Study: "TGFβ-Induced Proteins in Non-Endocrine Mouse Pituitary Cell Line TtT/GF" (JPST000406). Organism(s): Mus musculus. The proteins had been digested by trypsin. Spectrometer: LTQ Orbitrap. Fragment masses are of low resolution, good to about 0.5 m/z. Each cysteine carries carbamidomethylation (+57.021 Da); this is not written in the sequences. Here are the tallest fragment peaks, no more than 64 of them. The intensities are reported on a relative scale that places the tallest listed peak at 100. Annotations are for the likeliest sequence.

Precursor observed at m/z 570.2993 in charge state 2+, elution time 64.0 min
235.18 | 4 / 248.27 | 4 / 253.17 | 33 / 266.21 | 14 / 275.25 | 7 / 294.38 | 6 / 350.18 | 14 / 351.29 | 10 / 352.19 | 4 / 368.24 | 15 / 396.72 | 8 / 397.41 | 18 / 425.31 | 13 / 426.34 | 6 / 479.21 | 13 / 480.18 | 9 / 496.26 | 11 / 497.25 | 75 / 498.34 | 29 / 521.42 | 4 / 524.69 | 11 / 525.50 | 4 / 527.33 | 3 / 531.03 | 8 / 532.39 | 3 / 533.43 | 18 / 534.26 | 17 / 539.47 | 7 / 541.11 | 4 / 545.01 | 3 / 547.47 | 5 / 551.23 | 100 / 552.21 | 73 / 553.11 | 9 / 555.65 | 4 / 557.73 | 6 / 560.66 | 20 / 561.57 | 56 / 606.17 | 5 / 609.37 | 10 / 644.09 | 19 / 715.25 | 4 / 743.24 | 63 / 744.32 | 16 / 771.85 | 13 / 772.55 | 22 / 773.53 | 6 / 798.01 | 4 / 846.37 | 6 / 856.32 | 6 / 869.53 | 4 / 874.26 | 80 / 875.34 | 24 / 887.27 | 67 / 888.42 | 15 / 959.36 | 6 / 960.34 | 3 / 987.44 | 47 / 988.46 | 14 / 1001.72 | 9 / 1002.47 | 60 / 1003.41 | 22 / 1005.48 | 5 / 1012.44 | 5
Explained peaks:
- 266.21: y2
- 397.41: y3
- 496.26: y4
- 609.37: y5
- 772.55: y6
- 887.27: y7
- 1002.47: y8
- 253.17: b2
- 368.24: b3
- 531.03: b4
- 644.09: b5
- 743.24: b6
- 874.26: b7
- 987.44: b8
- 248.27: y2-H2O
- 479.21: y4-NH3
- 869.53: y7-H2O
- 235.18: b2-H2O
- 350.18: b3-H2O
- 856.32: b7-H2O
- 846.37: a7
- 561.57: prec-H2O^2
- 744.32: b6+i
- 773.53: y6+i
- 875.34: b7+i
- 888.42: y7+i
- 988.46: b8+i
- 1003.41: y8+i
Potential peptides:
* HDDYLVMLK[+6.0201] | 99%
Chemical formula: C45[13C]6H80N12O15S; Explained intensity: 57%; Species: Mus musculus